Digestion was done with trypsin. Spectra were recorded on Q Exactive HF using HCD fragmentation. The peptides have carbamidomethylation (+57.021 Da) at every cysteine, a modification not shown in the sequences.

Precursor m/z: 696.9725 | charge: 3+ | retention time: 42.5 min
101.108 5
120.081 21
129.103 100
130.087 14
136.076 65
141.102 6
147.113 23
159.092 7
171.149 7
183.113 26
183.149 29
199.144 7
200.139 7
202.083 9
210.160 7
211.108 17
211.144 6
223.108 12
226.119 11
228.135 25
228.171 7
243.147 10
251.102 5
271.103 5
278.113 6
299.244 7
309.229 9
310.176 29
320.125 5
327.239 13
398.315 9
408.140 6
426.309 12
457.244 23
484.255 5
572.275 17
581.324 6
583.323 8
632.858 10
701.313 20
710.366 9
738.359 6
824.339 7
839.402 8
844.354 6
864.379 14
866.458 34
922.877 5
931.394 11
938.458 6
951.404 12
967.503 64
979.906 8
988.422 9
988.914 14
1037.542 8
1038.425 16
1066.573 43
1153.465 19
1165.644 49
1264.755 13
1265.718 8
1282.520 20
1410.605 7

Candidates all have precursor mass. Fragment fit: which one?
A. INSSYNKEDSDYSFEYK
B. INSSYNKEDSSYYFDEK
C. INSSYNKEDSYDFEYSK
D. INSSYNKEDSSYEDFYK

Selected: D, INSSYNKEDSSYEDFYK. Tally of matched b and y ions: 11 for A, 12 for B, 10 for C and 15 for D.

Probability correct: 99%
Matched peaks: 147.113 -> y1 | 310.176 -> y2 | 457.244 -> y3 | 572.275 -> y4 | 701.313 -> y5 | 864.379 -> y6 | 951.404 -> y7 | 1038.425 -> y8 | 1153.465 -> y9 | 1282.520 -> y10 | 1410.605 -> y11 | 844.354 -> y13^2+ | 931.394 -> y15^2+ | 988.422 -> y16^2+ | 228.135 -> b2 | 129.103 -> y1-H2O | 130.087 -> y1-NH3 | 922.877 -> y15-NH3^2+ | 979.906 -> y16-NH3^2+ | 211.108 -> b2-NH3 | 200.139 -> a2 | 408.140 -> int(YED) | 101.108 -> imm(K) | 120.081 -> imm(F) | 136.076 -> imm(Y)
Probably mixed in: KVVVTGVEMFRK (2+), giving 228.171 -> b2 | 327.239 -> b3 | 426.309 -> b4 | 581.324 -> y4 | 710.366 -> y5 | 866.458 -> y7 | 967.503 -> y8 | 1066.573 -> y9 | 1165.644 -> y10